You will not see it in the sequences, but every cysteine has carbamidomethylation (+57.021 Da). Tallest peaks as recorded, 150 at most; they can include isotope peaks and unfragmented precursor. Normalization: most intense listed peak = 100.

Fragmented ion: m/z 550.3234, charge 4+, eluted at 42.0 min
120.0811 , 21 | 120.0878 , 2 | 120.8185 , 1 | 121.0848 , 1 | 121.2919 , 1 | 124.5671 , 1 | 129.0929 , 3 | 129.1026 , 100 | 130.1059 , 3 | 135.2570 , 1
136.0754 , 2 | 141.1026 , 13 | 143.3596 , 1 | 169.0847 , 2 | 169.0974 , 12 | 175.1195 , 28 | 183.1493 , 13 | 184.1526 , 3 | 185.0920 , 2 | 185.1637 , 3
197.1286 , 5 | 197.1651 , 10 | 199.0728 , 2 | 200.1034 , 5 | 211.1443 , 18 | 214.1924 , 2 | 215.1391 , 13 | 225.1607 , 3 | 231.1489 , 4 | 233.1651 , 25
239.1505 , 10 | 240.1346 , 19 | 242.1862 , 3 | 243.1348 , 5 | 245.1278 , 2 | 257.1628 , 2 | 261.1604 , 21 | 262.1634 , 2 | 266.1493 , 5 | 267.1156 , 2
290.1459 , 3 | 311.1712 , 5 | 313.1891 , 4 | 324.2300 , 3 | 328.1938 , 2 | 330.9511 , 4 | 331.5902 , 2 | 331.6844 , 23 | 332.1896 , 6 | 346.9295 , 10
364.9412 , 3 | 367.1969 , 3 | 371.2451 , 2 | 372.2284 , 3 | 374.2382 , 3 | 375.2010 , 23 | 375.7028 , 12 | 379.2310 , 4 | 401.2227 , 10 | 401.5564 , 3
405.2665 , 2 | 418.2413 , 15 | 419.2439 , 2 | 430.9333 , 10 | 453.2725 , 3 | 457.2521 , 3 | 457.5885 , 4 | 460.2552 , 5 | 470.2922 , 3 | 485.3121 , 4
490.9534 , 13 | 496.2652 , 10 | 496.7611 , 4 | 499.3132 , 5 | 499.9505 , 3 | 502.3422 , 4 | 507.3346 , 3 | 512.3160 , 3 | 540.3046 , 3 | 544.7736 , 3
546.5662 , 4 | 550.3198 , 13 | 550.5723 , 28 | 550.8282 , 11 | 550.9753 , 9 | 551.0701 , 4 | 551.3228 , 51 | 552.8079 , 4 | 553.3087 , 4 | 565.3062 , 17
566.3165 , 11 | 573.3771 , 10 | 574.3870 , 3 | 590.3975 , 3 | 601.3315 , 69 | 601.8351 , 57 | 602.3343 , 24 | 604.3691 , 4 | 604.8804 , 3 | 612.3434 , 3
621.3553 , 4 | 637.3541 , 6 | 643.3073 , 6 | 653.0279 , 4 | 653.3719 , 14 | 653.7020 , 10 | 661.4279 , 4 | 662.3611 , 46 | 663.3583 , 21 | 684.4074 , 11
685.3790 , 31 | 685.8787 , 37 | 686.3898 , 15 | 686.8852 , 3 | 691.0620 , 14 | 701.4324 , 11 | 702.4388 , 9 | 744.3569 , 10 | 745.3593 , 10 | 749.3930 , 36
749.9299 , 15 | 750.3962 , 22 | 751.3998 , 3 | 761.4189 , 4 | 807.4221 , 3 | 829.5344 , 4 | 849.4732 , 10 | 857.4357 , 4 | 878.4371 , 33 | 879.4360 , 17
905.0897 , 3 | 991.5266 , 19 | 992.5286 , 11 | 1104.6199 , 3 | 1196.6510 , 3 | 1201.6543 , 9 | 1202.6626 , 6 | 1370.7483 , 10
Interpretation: KIFLAQKPAPLLESPFKDR, probability 99%
PTMs: none | Protein match: AP-3 complex subunit beta-1 (AP3B1, O00203) | Protein positions: 596-614
Peak identities:
mz,ion
175.12,y1
290.15,y2
418.24,y3
565.31,y4
662.36,y5
331.68,y5++
749.39,y6
375.20,y6++
878.44,y7
991.53,y8
496.27,y8++
1104.62,y9
552.81,y9++
1201.65,y10
601.33,y10++
401.22,y10+++
685.38,y12++
457.25,y12+++
499.95,y13+++
566.32,y15+++
653.03,y17+++
242.19,b2
502.34,b4
573.38,b5
701.43,b6
829.53,b7
499.31,b9++
225.16,b2-NH3
371.25,b3-H2O
372.23,b3-NH3
485.31,b4-NH3
684.41,b6-NH3
214.19,a2
550.32,precursor++++
141.10,int PA-CO
169.10,int PA
183.15,int PL-CO
185.09,int SP
200.10,int AQ
211.14,int PL
215.14,int LE-CO
233.17,int IF-CO
243.13,int LE
245.13,int PF
257.16,int QK
261.16,int IF
266.15,int PAP
313.19,int LAQ
324.23,int PLL
379.23,int PAPL
453.27,int PLLE
460.26,int FLAQ
540.30,int PLLES
637.35,int PLLESP
120.08,F immonium
121.08,F immonium isotope
184.15,int PL-CO isotope
262.16,int IF isotope
332.19,y5++ isotope
375.70,y6++ isotope
401.56,y10+++ isotope
419.24,y3 isotope
457.59,y12+++ isotope
550.57,precursor++++ isotope
550.83,precursor++++ 2nd isotope
553.31,y9++ isotope
601.84,y10++ isotope
602.33,y10++ 2nd isotope
663.36,y5 isotope
685.88,y12++ isotope
702.44,b6 isotope
750.40,y6 isotope
751.40,y6 2nd isotope
879.44,y7 isotope
992.53,y8 isotope
1202.66,y10 isotope

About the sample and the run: Sample origin: Homo sapiens. The protease here was trypsin. Fragmentation type: HCD.